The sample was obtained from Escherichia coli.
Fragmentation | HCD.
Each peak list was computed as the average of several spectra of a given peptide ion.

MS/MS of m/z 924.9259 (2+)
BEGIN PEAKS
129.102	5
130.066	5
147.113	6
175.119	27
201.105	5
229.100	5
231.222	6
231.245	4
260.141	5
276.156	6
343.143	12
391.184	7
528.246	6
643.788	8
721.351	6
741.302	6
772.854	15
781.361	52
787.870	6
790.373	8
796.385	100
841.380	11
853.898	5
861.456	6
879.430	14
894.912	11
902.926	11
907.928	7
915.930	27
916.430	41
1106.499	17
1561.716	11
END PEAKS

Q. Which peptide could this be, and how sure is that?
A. WTPMNLHQAQNHDEK
How sure: 0.99

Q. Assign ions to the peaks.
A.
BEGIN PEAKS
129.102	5 [y1-H2O]
130.066	5 [?]
147.113	6 [y1]
175.119	27 [?]
201.105	5 [internal PM-CO]
229.100	5 [internal PM]
231.222	6 [?]
231.245	4 [?]
260.141	5 [a2]
276.156	6 [y2]
343.143	12 [internal PMN]
391.184	7 [y3]
528.246	6 [y4]
643.788	8 [?]
721.351	6 [internal PMNLHQ]
741.302	6 [?]
772.854	15 [y13-NH3++]
781.361	52 [y13++]
787.870	6 [?]
790.373	8 [?]
796.385	100 [?]
841.380	11 [y7]
853.898	5 [?]
861.456	6 [?]
879.430	14 [?]
894.912	11 [?]
902.926	11 [?]
907.928	7 [?]
915.930	27 [p-H2O++]
916.430	41 [p-H2O++ M+1]
1106.499	17 [y9]
1561.716	11 [y13]
END PEAKS

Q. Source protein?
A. HTH-type transcriptional regulator UlaR (ulaR, P0A9W0), residues 66 to 80.

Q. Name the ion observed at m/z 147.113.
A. Ion: y1. m/z: 147.113. Corresponds to the last residue (K), charge 1+.

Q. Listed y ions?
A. y1, y2, y3, y4, y7, y9 and y13.